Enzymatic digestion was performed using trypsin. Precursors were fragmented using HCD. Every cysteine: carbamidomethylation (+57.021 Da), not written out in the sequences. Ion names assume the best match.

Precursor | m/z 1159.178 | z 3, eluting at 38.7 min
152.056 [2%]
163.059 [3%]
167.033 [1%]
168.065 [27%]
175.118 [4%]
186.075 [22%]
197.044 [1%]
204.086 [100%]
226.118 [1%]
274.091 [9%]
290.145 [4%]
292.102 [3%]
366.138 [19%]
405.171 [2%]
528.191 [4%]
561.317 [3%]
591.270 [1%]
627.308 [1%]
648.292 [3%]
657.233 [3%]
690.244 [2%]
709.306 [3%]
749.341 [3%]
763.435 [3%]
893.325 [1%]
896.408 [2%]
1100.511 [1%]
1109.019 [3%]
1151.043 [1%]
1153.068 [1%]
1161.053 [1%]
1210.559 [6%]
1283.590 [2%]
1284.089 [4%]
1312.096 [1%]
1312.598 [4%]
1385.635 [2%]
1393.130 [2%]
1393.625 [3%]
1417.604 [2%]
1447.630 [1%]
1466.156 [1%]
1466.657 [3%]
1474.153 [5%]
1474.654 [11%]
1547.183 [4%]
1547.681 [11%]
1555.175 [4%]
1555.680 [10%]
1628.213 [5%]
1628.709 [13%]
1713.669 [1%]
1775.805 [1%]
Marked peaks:
y1	175.118
y2	290.145
y3	405.171
y5	591.270
y6	648.292
y7	749.341
y8	896.408
b8-H2O	627.308
oxonium HexNAc-2H2O	168.065
oxonium HexNAc-H2O	186.075
oxonium HexNAc	204.086
oxonium HexHexNAc	366.138
oxonium Hex2HexNAc	528.191
Y0²⁺	1109.019
Y1²⁺	1210.559
Y2²⁺	1312.096
Y3²⁺	1393.130
Y4²⁺	1474.153
Y5²⁺	1555.175
Y2²⁺ isotope	1312.598
Y3²⁺ isotope	1393.625
Y4²⁺ isotope	1474.654
Y5²⁺ isotope	1555.680
ID: SLGSGGSVSQLFSNFTGSVDDR carrying about 1257 Da of N-glycan of unsettled composition, taking the precursor as the M+1 isotope peak 0.90